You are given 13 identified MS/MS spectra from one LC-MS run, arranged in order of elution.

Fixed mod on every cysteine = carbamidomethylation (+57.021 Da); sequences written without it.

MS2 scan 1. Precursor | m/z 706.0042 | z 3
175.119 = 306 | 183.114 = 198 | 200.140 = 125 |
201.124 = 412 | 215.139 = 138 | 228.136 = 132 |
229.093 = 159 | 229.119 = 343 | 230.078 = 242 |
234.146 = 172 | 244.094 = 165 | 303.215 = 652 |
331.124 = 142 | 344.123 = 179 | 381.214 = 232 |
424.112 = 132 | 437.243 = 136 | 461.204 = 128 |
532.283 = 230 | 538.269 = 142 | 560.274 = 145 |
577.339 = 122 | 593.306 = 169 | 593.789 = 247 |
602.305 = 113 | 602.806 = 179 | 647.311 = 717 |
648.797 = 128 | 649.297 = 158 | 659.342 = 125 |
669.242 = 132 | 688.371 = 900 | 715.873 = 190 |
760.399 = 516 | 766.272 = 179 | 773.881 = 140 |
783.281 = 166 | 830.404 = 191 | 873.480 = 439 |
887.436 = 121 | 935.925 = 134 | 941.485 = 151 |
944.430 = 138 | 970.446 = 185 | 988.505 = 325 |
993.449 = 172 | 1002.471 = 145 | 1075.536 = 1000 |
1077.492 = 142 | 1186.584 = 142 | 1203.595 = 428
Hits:
1) LDNNNDNIQSDLLDNDKR, 0.99
Peaks accounted for: 175.12 [y1], 200.14 [internal-NI-CO], 201.12 [a2], 228.14 [internal-NI], 229.09 [internal-NN], 229.12 [b2], 230.08 [internal-DN], 303.22 [y2], 331.12 [internal-QSD], 344.12 [internal-DNN], 437.24 [y7++], 532.28 [y4], 538.27 [y9++], 593.31 [y10-H2O++], 593.79 [y10-NH3++], 602.31 [y10++], 647.31 [y5], 669.24 [b6-NH3], 715.87 [y12++], 760.40 [y6], 783.28 [b7-NH3], 830.40 [y14++], 873.48 [y7], 887.44 [y15++], 935.93 [y16-NH3++], 944.43 [y16++], 988.51 [y8], 993.45 [y17-NH3++], 1075.54 [y9], 1186.58 [y10-NH3], 1203.60 [y10]

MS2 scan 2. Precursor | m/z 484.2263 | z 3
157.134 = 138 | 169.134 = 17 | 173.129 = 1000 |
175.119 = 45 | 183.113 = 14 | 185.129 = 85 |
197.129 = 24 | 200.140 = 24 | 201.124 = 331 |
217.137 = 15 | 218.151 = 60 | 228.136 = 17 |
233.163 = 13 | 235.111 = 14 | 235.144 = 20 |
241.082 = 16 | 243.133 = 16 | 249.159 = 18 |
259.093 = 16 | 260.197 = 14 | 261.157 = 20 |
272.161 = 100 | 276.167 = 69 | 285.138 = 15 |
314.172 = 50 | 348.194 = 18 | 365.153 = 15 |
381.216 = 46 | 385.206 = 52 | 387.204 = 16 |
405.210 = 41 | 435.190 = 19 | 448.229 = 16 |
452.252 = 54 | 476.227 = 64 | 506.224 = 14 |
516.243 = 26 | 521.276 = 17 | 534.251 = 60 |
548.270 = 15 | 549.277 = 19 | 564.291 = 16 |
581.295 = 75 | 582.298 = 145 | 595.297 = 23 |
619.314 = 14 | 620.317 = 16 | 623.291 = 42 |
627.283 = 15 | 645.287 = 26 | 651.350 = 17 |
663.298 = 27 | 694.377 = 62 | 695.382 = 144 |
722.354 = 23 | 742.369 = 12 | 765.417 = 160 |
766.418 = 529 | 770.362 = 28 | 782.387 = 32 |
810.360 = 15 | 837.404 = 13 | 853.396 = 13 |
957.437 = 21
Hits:
1) ENIHFFEEETR, 0.90
Peaks accounted for: 175.12 [y1], 276.17 [y2], 387.20 [y3-H2O], 405.21 [y3], 476.23 [b4-H2O], 516.24 [y4-H2O], 534.25 [y4], 623.29 [b5-H2O], 645.29 [y5-H2O], 663.30 [y5], 770.36 [b6-H2O], 810.36 [y6], 957.44 [y7]

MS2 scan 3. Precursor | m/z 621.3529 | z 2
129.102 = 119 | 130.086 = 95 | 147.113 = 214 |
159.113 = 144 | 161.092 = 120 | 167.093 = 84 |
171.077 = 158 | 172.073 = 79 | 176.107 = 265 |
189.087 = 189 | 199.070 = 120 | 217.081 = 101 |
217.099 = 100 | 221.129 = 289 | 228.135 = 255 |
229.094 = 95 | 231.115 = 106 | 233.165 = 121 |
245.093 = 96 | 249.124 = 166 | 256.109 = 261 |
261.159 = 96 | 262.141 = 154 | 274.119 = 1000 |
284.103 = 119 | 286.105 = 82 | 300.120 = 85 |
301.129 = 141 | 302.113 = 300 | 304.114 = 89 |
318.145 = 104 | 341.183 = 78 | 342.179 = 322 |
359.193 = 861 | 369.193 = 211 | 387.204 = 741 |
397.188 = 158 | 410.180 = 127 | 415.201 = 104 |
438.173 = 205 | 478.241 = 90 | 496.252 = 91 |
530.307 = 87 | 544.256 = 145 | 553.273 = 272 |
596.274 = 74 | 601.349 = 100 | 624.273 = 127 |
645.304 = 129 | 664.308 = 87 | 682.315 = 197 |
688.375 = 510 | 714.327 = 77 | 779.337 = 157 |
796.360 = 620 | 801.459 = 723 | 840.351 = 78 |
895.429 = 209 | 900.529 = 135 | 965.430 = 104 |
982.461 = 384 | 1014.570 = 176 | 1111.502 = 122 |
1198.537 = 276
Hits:
1) LNNVLSAVQGAR, 0.99
Peaks accounted for: 228.14 [b2], 342.18 [b3], 530.31 [y5], 601.35 [y6], 688.38 [y7], 801.46 [y8], 900.53 [y9], 1014.57 [y10]

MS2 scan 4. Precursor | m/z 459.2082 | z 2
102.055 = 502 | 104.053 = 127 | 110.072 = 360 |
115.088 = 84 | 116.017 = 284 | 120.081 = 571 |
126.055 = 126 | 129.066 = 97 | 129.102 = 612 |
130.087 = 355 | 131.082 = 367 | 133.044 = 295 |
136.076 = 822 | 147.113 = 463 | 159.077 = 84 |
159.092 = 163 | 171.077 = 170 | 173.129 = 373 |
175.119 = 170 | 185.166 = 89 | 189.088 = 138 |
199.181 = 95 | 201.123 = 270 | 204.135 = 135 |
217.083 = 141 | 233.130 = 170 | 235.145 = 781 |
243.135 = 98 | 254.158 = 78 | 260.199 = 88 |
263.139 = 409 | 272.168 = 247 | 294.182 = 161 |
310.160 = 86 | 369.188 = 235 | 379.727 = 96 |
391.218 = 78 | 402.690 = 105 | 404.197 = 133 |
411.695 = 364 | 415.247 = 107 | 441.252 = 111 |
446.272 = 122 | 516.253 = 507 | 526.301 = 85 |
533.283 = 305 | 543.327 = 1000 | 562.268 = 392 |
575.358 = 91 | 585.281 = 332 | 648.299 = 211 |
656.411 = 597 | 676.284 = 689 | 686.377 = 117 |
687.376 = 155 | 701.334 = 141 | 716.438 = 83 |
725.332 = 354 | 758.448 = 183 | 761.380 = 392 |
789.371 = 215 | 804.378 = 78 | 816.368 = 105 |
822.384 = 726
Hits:
1) TDMEFFK, 0.90
Peaks accounted for: 102.06 [immonium E], 104.05 [immonium M], 120.08 [immonium F], 129.10 [y1-H2O], 130.09 [y1-NH3], 147.11 [y1], 189.09 [a2], 217.08 [b2], 294.18 [y2], 441.25 [y3], 701.33 [y5], 816.37 [y6]

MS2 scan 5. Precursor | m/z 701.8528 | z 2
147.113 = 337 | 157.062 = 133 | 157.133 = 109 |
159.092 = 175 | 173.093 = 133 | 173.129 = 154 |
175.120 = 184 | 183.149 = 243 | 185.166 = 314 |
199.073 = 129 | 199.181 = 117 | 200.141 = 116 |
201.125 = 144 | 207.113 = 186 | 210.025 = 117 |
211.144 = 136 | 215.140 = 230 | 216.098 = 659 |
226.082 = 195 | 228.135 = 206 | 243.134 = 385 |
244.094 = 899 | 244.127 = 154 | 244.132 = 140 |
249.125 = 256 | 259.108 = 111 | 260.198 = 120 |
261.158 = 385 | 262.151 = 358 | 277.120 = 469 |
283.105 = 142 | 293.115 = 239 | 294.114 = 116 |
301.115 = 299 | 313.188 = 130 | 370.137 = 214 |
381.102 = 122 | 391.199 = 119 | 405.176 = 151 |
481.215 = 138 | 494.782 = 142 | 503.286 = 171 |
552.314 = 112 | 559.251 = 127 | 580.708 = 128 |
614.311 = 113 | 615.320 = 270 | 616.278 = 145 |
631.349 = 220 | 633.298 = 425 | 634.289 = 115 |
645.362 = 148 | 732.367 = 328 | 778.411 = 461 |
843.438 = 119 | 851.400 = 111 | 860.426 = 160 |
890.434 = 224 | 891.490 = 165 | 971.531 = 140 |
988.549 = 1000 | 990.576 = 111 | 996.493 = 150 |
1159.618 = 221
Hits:
1) NEGNPIFQEINK, 0.99
Peaks accounted for: 147.11 [y1], 216.10 [a2], 226.08 [b2-H2O], 244.09 [b2], 244.13 [y2-NH3], 261.16 [y2], 283.11 [b3-H2O], 301.12 [b3], 405.18 [internal-FQE], 494.78 [y8++], 503.29 [y4], 614.31 [y5-NH3], 615.32 [internal-PIFQE], 631.35 [y5], 778.41 [y6], 891.49 [y7], 971.53 [y8-NH3], 988.55 [y8], 1159.62 [y10]

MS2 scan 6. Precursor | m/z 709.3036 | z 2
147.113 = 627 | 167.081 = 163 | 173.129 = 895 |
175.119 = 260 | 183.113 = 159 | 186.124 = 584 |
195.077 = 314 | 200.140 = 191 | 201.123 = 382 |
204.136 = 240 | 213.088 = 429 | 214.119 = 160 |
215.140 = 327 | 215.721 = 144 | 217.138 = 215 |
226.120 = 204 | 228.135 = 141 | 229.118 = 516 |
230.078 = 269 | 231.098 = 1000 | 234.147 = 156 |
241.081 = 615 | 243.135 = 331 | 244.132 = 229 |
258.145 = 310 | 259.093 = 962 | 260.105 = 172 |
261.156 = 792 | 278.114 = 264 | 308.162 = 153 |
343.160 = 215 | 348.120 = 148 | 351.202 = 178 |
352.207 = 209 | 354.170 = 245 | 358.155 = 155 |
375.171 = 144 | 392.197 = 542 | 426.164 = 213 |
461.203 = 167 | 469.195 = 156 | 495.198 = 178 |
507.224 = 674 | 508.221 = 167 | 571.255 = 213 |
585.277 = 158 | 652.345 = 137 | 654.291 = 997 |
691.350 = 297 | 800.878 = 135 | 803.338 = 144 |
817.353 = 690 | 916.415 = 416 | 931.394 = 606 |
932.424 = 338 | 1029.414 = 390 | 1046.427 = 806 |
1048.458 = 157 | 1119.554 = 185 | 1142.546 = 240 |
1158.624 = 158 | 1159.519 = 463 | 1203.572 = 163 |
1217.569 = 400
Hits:
1) EELDNYFDMNK, 0.99
Peaks accounted for: 147.11 [y1], 201.12 [internal-LD-CO], 215.14 [internal-EL-CO], 229.12 [internal-LD], 230.08 [internal-DN], 231.10 [a2], 241.08 [b2-H2O], 243.14 [internal-EL], 244.13 [y2-NH3], 259.09 [b2], 261.16 [y2], 278.11 [internal-NY], 343.16 [internal-LDN], 354.17 [b3-H2O], 375.17 [y3-NH3], 392.20 [y3], 426.16 [internal-YFD], 469.20 [b4-H2O], 507.22 [y4], 571.26 [y9-H2O++], 654.29 [y5], 817.35 [y6], 931.39 [y7], 1046.43 [y8], 1159.52 [y9]

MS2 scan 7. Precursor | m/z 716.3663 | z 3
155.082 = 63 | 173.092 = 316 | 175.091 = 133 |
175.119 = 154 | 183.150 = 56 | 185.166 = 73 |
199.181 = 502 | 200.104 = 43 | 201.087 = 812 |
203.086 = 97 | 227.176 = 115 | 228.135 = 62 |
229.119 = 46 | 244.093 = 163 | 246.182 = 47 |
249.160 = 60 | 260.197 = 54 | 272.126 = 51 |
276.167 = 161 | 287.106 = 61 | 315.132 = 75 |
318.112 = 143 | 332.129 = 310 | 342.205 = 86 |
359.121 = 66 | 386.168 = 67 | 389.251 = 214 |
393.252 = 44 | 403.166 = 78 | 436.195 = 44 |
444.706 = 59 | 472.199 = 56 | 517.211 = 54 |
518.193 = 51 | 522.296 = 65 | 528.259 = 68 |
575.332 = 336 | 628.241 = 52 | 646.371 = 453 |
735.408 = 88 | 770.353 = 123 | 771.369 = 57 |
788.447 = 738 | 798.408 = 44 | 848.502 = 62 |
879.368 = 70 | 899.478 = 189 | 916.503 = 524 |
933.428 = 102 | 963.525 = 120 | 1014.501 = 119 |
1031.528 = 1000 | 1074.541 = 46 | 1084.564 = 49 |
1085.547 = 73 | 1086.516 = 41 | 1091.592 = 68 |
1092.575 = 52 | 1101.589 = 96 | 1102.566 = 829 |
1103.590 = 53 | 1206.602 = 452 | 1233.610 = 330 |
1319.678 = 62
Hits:
1) YNHINQYLNENEEILLK, 0.90
Peaks accounted for: 260.20 [y2], 528.26 [b4], 770.35 [b6], 933.43 [b7], 1084.56 [y9-NH3], 1101.59 [y9]
Probable co-eluting peptide: AEMADQAAAWLTR, charge 2, m/z 717.35; its peaks: 175.12 [y1], 201.09 [b2], 276.17 [y2], 332.13 [b3], 389.25 [y3], 403.17 [b4], 518.19 [b5], 575.33 [y4], 646.37 [y5], 788.45 [y7], 916.50 [y8], 1031.53 [y9], 1102.57 [y10], 1233.61 [y11]

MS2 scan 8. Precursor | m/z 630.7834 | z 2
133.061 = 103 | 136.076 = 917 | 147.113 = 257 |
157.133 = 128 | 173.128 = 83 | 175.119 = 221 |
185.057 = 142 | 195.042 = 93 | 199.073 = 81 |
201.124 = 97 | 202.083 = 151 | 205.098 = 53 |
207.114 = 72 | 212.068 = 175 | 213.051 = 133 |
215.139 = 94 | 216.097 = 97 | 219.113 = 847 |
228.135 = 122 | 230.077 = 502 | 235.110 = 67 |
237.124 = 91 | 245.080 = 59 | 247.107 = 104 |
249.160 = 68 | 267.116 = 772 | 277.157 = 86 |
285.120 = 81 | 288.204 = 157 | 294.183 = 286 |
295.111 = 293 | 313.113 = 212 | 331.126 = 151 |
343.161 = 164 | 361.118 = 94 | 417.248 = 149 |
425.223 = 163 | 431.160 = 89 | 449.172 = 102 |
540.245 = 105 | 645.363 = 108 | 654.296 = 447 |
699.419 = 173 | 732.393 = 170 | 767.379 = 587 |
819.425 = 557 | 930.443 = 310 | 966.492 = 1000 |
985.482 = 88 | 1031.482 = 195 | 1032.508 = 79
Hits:
1) DNTYLNDMFK, 0.99
Peaks accounted for: 136.08 [immonium Y], 147.11 [y1], 202.08 [a2], 212.07 [b2-H2O], 213.05 [b2-NH3], 216.10 [internal-NT], 228.14 [internal-LN], 230.08 [b2], 277.16 [y2-NH3], 294.18 [y2], 313.11 [b3-H2O], 331.13 [b3], 343.16 [internal-LND], 361.12 [internal-NDM], 425.22 [y3], 540.25 [y4], 654.30 [y5], 767.38 [y6], 930.44 [y7], 1031.48 [y8]
Probable co-eluting peptide: YMFSSIDEIR, charge 2, m/z 630.80; its peaks: 175.12 [y1], 288.20 [y2], 295.11 [b2], 417.25 [y3], 645.36 [y5], 732.39 [y6], 819.43 [y7], 966.49 [y8]

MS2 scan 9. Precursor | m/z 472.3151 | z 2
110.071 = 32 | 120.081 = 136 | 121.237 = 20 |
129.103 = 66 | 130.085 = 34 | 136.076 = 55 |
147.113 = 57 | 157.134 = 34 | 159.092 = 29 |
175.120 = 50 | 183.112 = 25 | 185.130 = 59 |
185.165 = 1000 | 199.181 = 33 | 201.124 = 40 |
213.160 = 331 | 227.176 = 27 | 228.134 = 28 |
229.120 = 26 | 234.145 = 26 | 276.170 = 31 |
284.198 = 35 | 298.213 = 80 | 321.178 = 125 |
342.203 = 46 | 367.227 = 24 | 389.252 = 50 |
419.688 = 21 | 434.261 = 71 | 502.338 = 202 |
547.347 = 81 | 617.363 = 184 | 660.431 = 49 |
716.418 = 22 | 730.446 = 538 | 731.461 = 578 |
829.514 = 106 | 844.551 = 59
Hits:
1) VIALLLSSK, 0.99
Peaks accounted for: 129.10 [y1-H2O], 130.09 [y1-NH3], 147.11 [y1], 157.13 [internal-IA-CO], 183.11 [internal-LS-H2O], 185.13 [internal-IA], 185.17 [a2], 199.18 [internal-LL-CO], 201.12 [internal-LS], 213.16 [b2], 227.18 [internal-LL], 234.15 [y2], 284.20 [b3], 298.21 [internal-IAL], 321.18 [y3], 434.26 [y4], 547.35 [y5], 660.43 [y6], 844.55 [y8]

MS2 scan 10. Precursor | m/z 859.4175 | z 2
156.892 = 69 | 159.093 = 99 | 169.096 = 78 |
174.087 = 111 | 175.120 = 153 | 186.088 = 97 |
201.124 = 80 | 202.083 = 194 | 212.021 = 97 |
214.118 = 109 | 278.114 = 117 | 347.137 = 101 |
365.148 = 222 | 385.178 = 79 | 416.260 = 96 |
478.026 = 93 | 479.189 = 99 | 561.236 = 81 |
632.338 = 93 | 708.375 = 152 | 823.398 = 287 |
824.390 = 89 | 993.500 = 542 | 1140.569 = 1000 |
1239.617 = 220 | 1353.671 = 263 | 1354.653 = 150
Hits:
1) NSYNVFGIDYELQR, 0.99
Peaks accounted for: 174.09 [a2], 175.12 [y1], 202.08 [b2], 214.12 [internal-NV], 278.11 [internal-YN], 347.14 [b3-H2O], 365.15 [b3], 416.26 [y3], 479.19 [b4], 561.24 [b5-NH3], 708.38 [y5], 823.40 [y6], 993.50 [y8], 1140.57 [y9], 1239.62 [y10], 1353.67 [y11]

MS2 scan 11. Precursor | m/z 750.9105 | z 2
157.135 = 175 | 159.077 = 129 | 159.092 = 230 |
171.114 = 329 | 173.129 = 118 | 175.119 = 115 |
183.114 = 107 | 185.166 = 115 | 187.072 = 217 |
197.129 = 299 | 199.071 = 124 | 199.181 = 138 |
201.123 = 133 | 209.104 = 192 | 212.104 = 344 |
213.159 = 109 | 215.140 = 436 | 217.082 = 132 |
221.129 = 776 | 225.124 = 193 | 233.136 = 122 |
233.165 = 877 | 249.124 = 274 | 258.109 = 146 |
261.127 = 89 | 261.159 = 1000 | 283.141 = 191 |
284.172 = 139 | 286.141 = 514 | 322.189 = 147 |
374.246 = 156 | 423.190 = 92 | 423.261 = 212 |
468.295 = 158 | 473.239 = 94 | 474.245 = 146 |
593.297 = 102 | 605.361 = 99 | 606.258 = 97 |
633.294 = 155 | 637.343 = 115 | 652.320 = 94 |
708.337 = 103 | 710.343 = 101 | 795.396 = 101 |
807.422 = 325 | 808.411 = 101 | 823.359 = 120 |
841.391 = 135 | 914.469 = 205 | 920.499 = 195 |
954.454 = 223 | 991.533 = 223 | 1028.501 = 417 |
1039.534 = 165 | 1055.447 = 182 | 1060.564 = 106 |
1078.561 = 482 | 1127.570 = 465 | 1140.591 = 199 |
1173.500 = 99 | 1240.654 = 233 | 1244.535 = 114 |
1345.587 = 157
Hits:
1) FLIVNYNDVLYK, 0.99
Peaks accounted for: 233.17 [a2], 261.16 [b2], 374.25 [b3], 423.26 [y3], 637.34 [y5], 914.47 [y7], 1028.50 [y8], 1060.56 [b9-H2O], 1078.56 [b9], 1127.57 [y9], 1240.65 [y10]

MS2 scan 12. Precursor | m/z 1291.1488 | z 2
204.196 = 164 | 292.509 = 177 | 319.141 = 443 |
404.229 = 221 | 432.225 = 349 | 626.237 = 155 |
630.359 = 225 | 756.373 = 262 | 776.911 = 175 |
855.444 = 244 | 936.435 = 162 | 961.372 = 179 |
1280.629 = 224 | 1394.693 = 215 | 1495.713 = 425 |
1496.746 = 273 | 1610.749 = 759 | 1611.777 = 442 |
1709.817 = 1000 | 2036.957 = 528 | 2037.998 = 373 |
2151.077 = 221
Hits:
1) GFNIINNVVDTNNMEYINLIDR, 0.90
Peaks accounted for: 319.14 [b3], 404.23 [a4], 432.23 [b4], 630.36 [y5], 756.37 [b7-NH3], 855.44 [b8-NH3], 1280.63 [y10], 1495.71 [y12], 1610.75 [y13], 1709.82 [y14], 2036.96 [y17]

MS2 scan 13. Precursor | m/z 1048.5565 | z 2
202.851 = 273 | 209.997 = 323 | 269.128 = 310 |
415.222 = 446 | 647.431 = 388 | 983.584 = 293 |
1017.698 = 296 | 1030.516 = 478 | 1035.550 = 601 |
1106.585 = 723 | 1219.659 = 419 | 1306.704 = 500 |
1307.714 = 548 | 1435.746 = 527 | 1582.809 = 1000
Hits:
1) ISVDVFESIADTGDIVLFR, 0.90
Peaks accounted for: 415.22 [b4], 647.43 [y5], 1035.55 [y9], 1106.59 [y10], 1219.66 [y11], 1306.70 [y12], 1307.71 [y12 13C], 1435.75 [y13], 1582.81 [y14]

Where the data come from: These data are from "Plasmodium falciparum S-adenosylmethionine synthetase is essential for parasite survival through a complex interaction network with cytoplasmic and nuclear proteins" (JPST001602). Recorded for this sample: organism: Plasmodium falciparum; strain: NF54; extract: streptavidin pull-down of biotinylated proteins; method: nanoLC-MS/MS Orbitrap Exploris 480 DDA positive mode. Proteins were proteolysed with trypsin. Fragmentation = HCD.